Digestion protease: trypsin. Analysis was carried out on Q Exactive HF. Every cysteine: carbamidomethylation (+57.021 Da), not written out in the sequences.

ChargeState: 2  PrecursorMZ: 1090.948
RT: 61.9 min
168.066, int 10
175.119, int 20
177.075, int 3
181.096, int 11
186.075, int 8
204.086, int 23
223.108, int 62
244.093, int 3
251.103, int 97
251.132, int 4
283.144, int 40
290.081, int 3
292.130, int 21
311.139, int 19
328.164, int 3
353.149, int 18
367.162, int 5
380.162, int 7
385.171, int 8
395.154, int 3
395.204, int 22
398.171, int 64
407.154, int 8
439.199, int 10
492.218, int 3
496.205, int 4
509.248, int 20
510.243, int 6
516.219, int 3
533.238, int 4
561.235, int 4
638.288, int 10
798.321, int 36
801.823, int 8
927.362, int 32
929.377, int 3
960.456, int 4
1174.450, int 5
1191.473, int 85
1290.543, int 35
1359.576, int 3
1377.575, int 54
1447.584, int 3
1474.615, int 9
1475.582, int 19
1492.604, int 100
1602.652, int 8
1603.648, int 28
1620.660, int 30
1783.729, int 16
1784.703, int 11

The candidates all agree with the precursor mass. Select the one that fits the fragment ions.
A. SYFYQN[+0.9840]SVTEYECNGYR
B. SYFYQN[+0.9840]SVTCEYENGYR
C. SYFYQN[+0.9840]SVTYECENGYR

Answer: C
The b and y ions that match come to 13 for A, 13 for B and 15 for C.

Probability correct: 99%
Identified fragments:
| m/z | ion |
|---|---|
| 175.119 | y1 |
| 395.204 | y3 |
| 509.248 | y4 |
| 638.288 | y5 |
| 798.321 | y6 |
| 927.362 | y7 |
| 1191.473 | y9 |
| 1290.543 | y10 |
| 1377.575 | y11 |
| 1492.604 | y12 |
| 1620.660 | y13 |
| 1783.729 | y14 |
| 251.103 | b2 |
| 398.171 | b3 |
| 561.235 | b4 |
| 492.218 | y4-NH3 |
| 1174.450 | y9-NH3 |
| 1359.576 | y11-H2O |
| 1475.582 | y12-NH3 |
| 1602.652 | y13-H2O |
| 1603.648 | y13-NH3 |
| 801.823 | y13-H2O(2+) |
| 380.162 | b3-H2O |
| 223.108 | a2 |
| 533.238 | a4 |
| 244.093 | internal-QN[+0.9840] |
| 283.144 | internal-YF-CO |
| 290.081 | internal-EC |
| 292.130 | internal-YQ |
| 311.139 | internal-YF |
| 407.154 | internal-YQN[+0.9840] |
| 439.199 | internal-FYQ |